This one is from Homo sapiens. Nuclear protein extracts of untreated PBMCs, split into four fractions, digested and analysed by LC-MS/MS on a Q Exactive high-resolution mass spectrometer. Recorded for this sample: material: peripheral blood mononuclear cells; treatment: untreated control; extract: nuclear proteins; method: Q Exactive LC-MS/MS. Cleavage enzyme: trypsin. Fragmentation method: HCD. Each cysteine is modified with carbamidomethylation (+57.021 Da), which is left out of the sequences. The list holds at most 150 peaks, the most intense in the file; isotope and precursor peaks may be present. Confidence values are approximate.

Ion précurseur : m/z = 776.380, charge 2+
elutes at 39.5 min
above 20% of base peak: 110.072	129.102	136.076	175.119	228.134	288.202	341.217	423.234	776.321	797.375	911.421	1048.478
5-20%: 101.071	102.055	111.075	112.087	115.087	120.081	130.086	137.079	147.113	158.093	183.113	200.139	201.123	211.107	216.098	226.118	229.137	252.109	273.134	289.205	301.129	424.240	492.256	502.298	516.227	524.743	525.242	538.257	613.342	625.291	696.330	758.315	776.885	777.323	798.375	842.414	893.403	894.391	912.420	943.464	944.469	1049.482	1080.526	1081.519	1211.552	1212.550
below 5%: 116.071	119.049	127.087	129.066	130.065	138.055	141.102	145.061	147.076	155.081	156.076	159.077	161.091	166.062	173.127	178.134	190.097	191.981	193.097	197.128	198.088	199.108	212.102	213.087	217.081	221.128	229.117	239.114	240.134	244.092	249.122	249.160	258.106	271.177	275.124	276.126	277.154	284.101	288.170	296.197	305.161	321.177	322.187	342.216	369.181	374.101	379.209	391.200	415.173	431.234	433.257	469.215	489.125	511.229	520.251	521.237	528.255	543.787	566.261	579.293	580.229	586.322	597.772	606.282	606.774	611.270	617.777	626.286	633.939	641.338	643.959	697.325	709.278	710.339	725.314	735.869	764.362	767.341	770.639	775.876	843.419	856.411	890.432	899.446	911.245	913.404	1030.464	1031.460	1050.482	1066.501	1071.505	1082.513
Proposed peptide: INIYHNTASN(+0.98)TFR [99%]
Share of listed intensity explained: 62%
Fragment annotation: 110.07 is imm. H | 111.08 is imm. H iso1 | 112.09 is imm. R-NH3 | 120.08 is imm. F | 136.08 is imm. Y | 137.08 is imm. Y iso1 | 158.09 is y1-NH3 | 159.08 is AS internal | 175.12 is y1 | 198.09 is NT-H2O internal | 200.14 is a2 | 211.11 is b2-NH3 | 216.10 is NT internal | 217.08 is N(+0.98)T internal | 221.13 is TF-CO internal | 228.13 is b2 | 229.14 is b2 iso1 | 249.12 is TF internal | 249.16 is IY-CO internal | 252.11 is HN internal | 273.13 is YH-CO internal | 277.15 is IY internal | 301.13 is YH internal | 305.16 is y2-NH3 | 322.19 is y2 | 341.22 is b3 | 391.20 is NIY internal | 415.17 is YHN internal | 423.23 is y3 | 424.24 is y3 iso1 | 516.23 is y9-NH3^2+ | 520.25 is y4-H2O | 521.24 is y4-NH3 | 524.74 is y9^2+ | 525.24 is y9^2+ iso1 | 528.26 is NIYH internal | 538.26 is y4 | 613.34 is a5 | 625.29 is y5 | 641.34 is b5 | 696.33 is y6 | 797.38 is y7 | 798.38 is y7 iso1 | 893.40 is y8-H2O | 894.39 is y8-NH3 | 911.42 is y8 | 912.42 is y8 iso1 | 1030.46 is y9-H2O | 1031.46 is y9-H2O iso1 | 1048.48 is y9 | 1049.48 is y9 iso1 | 1050.48 is y9 iso2 | 1211.55 is y10 | 1212.55 is y10 iso1